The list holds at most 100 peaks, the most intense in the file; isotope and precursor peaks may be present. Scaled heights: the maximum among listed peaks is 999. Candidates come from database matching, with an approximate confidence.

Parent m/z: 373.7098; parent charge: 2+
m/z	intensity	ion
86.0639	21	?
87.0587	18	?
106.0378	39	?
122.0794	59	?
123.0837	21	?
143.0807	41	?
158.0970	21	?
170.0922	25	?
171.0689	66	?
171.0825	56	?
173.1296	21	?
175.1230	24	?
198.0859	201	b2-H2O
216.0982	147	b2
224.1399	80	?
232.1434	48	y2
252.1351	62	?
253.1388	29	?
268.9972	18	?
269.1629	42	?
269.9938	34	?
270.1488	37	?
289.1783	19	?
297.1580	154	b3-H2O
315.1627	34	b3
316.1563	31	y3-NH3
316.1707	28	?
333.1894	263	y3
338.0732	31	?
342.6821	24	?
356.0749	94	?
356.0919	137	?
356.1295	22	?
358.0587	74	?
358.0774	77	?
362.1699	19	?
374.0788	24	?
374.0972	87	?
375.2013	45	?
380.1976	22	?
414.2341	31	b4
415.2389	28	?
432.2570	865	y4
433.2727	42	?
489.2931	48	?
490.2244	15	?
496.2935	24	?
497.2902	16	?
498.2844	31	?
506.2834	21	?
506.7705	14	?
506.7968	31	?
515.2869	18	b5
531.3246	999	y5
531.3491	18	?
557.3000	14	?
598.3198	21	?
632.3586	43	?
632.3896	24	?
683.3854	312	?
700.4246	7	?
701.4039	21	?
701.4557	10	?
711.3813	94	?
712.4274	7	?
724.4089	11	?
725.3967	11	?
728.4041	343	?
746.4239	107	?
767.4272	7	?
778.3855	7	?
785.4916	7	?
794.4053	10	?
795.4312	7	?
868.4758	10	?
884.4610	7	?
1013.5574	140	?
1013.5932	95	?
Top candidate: [+57.0215]-GTVVTGR - low
Neutral mass: 745.405 Da

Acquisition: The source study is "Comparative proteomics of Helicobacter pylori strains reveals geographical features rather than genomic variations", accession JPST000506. Enzymatic digestion was performed using trypsin.